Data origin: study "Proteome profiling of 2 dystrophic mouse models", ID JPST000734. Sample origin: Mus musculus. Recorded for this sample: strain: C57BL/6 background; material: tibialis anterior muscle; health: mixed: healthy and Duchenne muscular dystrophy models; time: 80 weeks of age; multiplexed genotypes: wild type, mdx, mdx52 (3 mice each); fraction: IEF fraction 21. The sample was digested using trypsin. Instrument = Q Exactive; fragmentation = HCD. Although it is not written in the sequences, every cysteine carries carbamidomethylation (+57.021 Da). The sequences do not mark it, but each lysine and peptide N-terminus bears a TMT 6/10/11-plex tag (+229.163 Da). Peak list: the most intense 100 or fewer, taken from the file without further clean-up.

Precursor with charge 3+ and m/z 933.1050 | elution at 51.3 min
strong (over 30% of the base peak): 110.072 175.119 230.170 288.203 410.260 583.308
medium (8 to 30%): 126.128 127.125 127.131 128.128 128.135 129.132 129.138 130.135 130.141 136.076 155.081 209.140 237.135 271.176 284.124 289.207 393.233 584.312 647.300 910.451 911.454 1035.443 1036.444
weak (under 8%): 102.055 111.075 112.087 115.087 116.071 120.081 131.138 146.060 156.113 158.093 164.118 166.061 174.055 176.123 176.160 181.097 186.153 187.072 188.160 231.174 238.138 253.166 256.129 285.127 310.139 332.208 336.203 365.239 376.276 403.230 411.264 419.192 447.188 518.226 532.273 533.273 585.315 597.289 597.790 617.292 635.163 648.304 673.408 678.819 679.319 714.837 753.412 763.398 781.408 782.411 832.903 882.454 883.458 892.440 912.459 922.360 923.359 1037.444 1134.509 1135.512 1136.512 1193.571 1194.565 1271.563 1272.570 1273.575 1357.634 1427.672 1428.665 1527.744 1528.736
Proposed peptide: YW(kyn)PTEPGEYAVHVICDDEDIR (0.90)
Modifications: oxidation to kynurenine on W2
Calculated monoisotopic mass: 2796.2904 Da
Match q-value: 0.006
From protein: Filamin-C (Flnc, Q8VHX6)
Protein's organism: Mus musculus
Neutral mass: 2796.293 Da
Order not shown by the fragments: P3-T4, P6-E8, Y9-A10, C15-D16
Labelled peaks: Imm-E at 102.055 | Imm-H at 110.072 | Imm-H M+1 at 111.075 | Imm-R-NH3 at 112.087 | tag reporter at 126.128 | tag reporter at 127.125 | tag reporter at 127.131 | tag reporter at 128.128 | tag reporter at 128.135 | tag reporter at 129.132 | tag reporter at 129.138 | tag reporter at 130.135 | tag reporter at 130.141 | tag reporter at 131.138 | Imm-Y at 136.076 | internal-PG at 155.081 | y1-NH3 at 158.093 | y1 at 175.119 | y1 M+1 at 176.123 | internal-GE at 187.072 | internal-VH-CO at 209.140 | cleaved tag at 230.170 | cleaved tag M+1 at 231.174 | internal-VH at 237.135 | internal-VH M+1 at 238.138 | y2-NH3 at 271.176 | internal-EPG at 284.124 | internal-EPG M+1 at 285.127 | y2 at 288.203 | y2 M+1 at 289.207 | internal-VHV at 336.203 | a1 at 365.239 | b1 at 393.233 | y3 at 403.230 | internal-PGEY at 447.188 | y8++ at 518.226 | y4 at 532.273 | y4 M+1 at 533.273 | b2 at 583.308 | b2 M+1 at 584.312 | b2 M+2 at 585.315 | internal-PGEYAV at 617.292 | y5 at 647.300 | y5 M+1 at 648.304 | a4 at 753.412 | b4-H2O at 763.398 | b4 at 781.408 | b4 M+1 at 782.411 | a5 at 882.454 | a5 M+1 at 883.458 | b5-H2O at 892.440 | b5 at 910.451 | b5 M+1 at 911.454 | b5 M+2 at 912.459 | y7 at 922.360 | y7 M+1 at 923.359 | y8 at 1035.443 | y8 M+1 at 1036.444 | y8 M+2 at 1037.444 | y9 at 1134.509 | y9 M+1 at 1135.512 | y9 M+2 at 1136.512 | b8 at 1193.571 | b8 M+1 at 1194.565 | y10 at 1271.563 | y10 M+1 at 1272.570 | y10 M+2 at 1273.575 | b10 at 1427.672 | b10 M+1 at 1428.665